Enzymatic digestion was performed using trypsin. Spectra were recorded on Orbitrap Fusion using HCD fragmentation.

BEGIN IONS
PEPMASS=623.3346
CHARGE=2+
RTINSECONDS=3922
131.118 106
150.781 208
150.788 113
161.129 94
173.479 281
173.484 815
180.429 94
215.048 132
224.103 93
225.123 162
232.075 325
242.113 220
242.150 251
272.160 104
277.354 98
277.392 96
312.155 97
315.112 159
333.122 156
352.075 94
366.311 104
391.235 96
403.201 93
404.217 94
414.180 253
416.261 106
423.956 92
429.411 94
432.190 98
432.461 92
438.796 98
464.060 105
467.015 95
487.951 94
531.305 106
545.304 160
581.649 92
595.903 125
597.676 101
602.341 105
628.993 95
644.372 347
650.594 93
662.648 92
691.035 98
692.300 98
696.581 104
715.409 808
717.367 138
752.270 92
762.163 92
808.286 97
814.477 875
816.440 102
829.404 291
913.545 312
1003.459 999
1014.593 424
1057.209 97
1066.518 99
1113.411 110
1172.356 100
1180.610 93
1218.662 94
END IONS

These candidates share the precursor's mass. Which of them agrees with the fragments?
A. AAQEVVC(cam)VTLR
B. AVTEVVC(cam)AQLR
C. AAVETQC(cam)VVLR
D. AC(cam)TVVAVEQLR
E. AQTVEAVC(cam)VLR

AC(cam)TVVAVEQLR, candidate D.

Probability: 99%
Assignments:
814.477,y7
715.409,y6
1014.593,y9
644.372,y5
232.075,b2
913.545,y8
414.180,b4-H2O
545.304,y4
315.112,b3-H2O
333.122,b3
416.261,y3
432.190,b4